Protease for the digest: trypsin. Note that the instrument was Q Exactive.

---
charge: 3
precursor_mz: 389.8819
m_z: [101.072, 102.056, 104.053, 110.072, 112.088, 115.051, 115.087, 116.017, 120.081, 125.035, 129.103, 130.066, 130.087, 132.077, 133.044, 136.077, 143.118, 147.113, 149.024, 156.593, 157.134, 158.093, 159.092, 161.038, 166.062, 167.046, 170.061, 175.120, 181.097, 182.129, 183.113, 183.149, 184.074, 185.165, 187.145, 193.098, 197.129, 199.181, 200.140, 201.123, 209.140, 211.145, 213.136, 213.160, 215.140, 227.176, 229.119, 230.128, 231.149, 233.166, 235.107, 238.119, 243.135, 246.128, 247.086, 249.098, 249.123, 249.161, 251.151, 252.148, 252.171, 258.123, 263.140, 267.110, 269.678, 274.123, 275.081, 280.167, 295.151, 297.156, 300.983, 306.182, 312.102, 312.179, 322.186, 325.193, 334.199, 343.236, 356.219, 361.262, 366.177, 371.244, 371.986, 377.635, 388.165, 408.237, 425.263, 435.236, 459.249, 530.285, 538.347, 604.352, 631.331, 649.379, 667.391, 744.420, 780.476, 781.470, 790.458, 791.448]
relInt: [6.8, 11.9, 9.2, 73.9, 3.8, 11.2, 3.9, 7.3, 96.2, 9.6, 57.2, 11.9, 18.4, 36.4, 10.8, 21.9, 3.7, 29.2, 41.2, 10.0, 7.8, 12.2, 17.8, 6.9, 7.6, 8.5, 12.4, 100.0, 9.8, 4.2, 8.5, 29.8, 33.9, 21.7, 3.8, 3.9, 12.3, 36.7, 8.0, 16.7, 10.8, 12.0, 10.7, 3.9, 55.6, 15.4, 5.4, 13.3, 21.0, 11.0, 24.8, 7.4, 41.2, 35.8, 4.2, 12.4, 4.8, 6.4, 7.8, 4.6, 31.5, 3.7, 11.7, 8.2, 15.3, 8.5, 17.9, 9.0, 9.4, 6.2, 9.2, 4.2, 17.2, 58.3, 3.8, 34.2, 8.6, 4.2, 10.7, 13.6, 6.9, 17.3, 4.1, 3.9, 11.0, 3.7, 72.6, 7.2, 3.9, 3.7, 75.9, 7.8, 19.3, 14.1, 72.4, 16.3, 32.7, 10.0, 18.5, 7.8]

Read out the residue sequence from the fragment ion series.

Taking the precursor at m/z 389.8819 with its charge of 3+, we get a neutral mass of 1166.624 Da.

Reading from the C-terminal end, the y series starts at water plus a proton (19.018):
y1 175.120: +156.102 = R
y2 312.179: +137.059 = H
y3 425.263: +113.084 = L/I
y4 538.347: +113.084 = L/I
y5 667.391: +129.044 = E
y6 780.476: +113.085 = L/I
Interval from the last y ion to the full peptide (MH+): 387.16 = a gap of unknown composition

b series, read from the N-terminus, starting from a proton (1.007):
b2 275.081: +274.074 = possibly C(+57.02) + N (order not shown)
b3 388.165: +113.084 = L/I

Putting the steps together: [274.074]LLELLHR. This is not a full sequence. Each L may be isoleucine.

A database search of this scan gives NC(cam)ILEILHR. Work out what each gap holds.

274.074: NC(cam), 274.074 by calculation
The peptide's calculated mass is 1166.623 Da.

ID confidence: 0.99
Fragment annotation: [(102.056, "Imm-E"), (110.072, "Imm-H"), (112.088, "Imm-R-NH3"), (133.044, "Imm-C(cam)"), (156.593, "y2++"), (158.093, "y1-NH3"), (175.120, "y1"), (213.136, "y3++"), (247.086, "a2"), (269.678, "y4++"), (275.081, "b2"), (295.151, "y2-NH3"), (312.179, "y2"), (325.193, "y5-H2O++"), (334.199, "y5++"), (356.219, "internal ILE"), (388.165, "b3"), (408.237, "y3-NH3"), (425.263, "y3"), (538.347, "y4"), (649.379, "y5-H2O"), (667.391, "y5"), (780.476, "y6")]